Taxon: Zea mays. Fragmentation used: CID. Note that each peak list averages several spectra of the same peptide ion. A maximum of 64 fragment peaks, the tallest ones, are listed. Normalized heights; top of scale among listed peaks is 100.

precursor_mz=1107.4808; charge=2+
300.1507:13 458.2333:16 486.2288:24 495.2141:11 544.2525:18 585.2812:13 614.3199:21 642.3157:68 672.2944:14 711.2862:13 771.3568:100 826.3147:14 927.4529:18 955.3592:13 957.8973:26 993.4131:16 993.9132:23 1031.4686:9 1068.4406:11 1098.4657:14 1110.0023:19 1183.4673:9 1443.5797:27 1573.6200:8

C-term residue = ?
K (lysine).

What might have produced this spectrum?
#1 VEAWGVEPYDLEDTDSTC(+57.02)K - high

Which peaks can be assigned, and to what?
b7 (771.3568) | b6 (642.3157) | y12 (1443.5797) | y16^2+ (957.8973) | b4 (486.2288) | y17^2+ M+1 (993.9132) | a6 (614.3199) | y17^2+ (993.4131) | a4 (458.2333) | y7 (826.3147) | parent-H2O^2+ (1098.4657) | b3 (300.1507) | y8 (955.3592) | y6 (711.2862) | y4 (495.2141) | y9 (1068.4406) | y10 (1183.4673) | b9 (1031.4686)